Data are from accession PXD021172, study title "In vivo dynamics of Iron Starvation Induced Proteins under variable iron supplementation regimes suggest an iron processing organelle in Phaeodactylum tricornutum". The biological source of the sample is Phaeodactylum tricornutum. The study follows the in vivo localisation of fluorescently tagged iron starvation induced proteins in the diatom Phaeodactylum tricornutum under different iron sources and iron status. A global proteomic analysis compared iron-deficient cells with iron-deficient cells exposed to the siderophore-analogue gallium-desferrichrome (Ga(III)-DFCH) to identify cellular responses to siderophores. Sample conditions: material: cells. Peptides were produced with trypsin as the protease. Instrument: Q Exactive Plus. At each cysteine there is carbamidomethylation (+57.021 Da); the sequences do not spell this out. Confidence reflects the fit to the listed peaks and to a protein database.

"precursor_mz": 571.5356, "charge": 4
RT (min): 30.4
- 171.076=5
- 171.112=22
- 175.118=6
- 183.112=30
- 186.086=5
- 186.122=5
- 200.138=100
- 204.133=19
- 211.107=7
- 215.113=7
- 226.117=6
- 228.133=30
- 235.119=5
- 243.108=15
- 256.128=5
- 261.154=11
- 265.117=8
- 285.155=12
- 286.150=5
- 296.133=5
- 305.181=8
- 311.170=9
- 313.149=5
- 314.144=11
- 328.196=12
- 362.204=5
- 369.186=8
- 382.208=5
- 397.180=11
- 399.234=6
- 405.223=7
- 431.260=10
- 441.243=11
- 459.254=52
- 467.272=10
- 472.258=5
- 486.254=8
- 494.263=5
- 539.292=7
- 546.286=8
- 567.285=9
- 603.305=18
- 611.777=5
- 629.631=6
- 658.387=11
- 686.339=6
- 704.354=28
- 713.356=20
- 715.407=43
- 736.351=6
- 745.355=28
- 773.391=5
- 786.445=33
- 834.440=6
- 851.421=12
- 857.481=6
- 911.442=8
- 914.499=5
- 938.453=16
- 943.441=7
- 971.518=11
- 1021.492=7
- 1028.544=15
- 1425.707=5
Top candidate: NLGITSAHPGLHM[Oxidation]SFTGSPGTGK [99%]
Formula: C98H155N29O32S
Calculated mass: 2282.1114 Da
Explained intensity: 58%
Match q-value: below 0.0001
Protein: Rubisco expression protein (cbbX, A0A6B9XT36)
Precursor neutral mass: 2282.113 Da
Stretches of unproven order: N1-L2, T5-H8, P9-L11, H12-M13, G22-K23
Identified fragments: 200.138 -> a_2, 459.254 -> y_5, 228.133 -> b_2, 704.354 -> y_8, 745.355 -> y_15++, 171.112 -> LG internal, 713.356 -> y_15-CH4SO++, 204.133 -> y_2, 603.305 -> y_7, 938.453 -> y_10, 851.421 -> y_9, 285.155 -> b_3, 397.180 -> TSAH internal, 441.243 -> y_5-H2O, 546.286 -> y_6, 305.181 -> y_3, 911.442 -> y_19-CH4SO++, 1021.492 -> y_11-CH4SO, 211.107 -> b_2-NH3, 405.223 -> HPGL internal, 943.441 -> y_19++, 736.351 -> y_15-H2O++, 686.339 -> y_8-H2O, 296.133 -> SAH internal, 313.149 -> PGTG internal, 186.122 -> y_2-H2O, 256.128 -> PGT internal, 362.204 -> y_4, 235.119 -> HP internal, 1425.707 -> y_15-CH4SO, 611.777 -> y_12++